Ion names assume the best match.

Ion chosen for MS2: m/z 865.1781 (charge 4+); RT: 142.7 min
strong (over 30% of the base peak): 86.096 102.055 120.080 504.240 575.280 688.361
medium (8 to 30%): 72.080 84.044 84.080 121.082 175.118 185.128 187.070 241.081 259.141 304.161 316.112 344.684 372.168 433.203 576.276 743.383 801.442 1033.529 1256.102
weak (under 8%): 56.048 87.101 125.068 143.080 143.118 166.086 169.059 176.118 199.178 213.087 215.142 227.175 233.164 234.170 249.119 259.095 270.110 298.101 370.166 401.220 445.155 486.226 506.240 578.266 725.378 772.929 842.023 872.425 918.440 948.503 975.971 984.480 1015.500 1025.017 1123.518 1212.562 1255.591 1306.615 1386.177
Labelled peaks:
mz,ion
175.118,y1
304.161,y2
433.203,y3
504.240,y4
575.280,y5
688.361,y6
344.684,y6++
801.442,y7
401.220,y7++
948.503,y8
743.383,b6
872.425,b7
1033.529,b18++
1255.591,b22++
486.226,y4-H2O
725.378,b6-H2O
1025.017,b18-NH3++
143.080,internal AA
169.059,internal EG-H2O
185.128,internal IA
187.070,internal EG
199.178,internal LL-CO
227.175,internal LL
298.101,internal EEG-H2O
316.112,internal EEG
445.155,internal EEGE
72.080,V immonium
84.044,E-H2O immonium
84.080,K-NH3 immonium
86.096,L/I immonium
102.055,E immonium
120.080,F immonium
87.101,L/I immonium 13C
121.082,F immonium 13C
1256.102,b22++ 13C
Best candidate: (+43.01)-ELESKLETVESELHDIAVEEGEFLLAAEER [0.20] / ELESK(+43.01)LETVESELHDIAVEEGEFLLAAEER [0.15]
The fragments leave the site open.
Measured neutral mass: 3456.683 Da

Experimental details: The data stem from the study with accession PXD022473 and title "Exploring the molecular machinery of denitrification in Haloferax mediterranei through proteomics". Material from Haloferax mediterranei ATCC 33500 was analysed. Conditions of this sample: strain: R-4 (ATCC 33500); material: membrane fraction (detergent micelles); genotype: wild type; treatment: anaerobic with 50 mM nitrate (denitrifying); time: 6 days anaerobic incubation; medium: 20% salt water with 0.5% yeast extract; extract: Triton X-100 solubilised membrane proteins; method: reversed-phase peptide LC, positive ESI QTOF, Auto MS/MS. Digestion: trypsin. Tandem mass spectra were obtained by CID.